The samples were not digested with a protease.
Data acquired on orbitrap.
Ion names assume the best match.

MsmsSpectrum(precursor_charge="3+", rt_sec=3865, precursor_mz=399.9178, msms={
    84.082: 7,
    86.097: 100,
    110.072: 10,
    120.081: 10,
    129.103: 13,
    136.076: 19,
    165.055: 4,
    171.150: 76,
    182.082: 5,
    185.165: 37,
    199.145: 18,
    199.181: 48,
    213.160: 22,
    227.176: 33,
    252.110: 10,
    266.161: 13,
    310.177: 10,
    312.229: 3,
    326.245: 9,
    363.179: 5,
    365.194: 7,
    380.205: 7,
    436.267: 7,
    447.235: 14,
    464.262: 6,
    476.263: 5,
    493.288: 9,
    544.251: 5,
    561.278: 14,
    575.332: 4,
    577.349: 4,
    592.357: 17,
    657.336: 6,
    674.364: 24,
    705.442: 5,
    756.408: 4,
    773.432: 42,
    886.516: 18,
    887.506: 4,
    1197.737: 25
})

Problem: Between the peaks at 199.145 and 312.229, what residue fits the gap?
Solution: Between the peaks lies a gap of 113.084, matching leucine or isoleucine (L/I), for which the residue mass is 113.084.

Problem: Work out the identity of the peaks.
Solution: y1 at 182.082, y2 at 310.177, y3 at 447.235, y4 at 561.278, y5 at 674.364, y6 at 773.432, y7 at 886.516, b2 at 199.145, b3 at 312.229, y4-NH3 at 544.251, y5-NH3 at 657.336, y6-NH3 at 756.408, a2 at 171.150, prec at 1197.737, int(VL-CO) at 185.165, int(LL-CO) at 199.181, int(VL) at 213.160, int(LL) at 227.176, int(NH) at 252.110, int(HK) at 266.161, int(VLL) at 326.245, int(INH) at 365.194, int(NHK) at 380.205, int(VINH) at 464.262, int(INHK) at 493.288, imm(K-NH3) at 84.082, imm(L/I) at 86.097, imm(H) at 110.072, imm(Y) at 136.076

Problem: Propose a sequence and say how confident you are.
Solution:
* VVLLVINHKY - 0.99

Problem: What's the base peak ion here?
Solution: Peak at m/z 86.097, assigned imm(L/I): the immonium ion of leucine or isoleucine.

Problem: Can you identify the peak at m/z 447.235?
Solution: m/z 447.235, ion y3, the last 3 residues (HKY), charge 1+.

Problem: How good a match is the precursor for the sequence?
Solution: Calculated m/z 399.9167 implies an error of +2.9 ppm.

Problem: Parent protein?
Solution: Cell cycle control protein 50A (TMEM30A, Q9NV96), residues 341 to 350.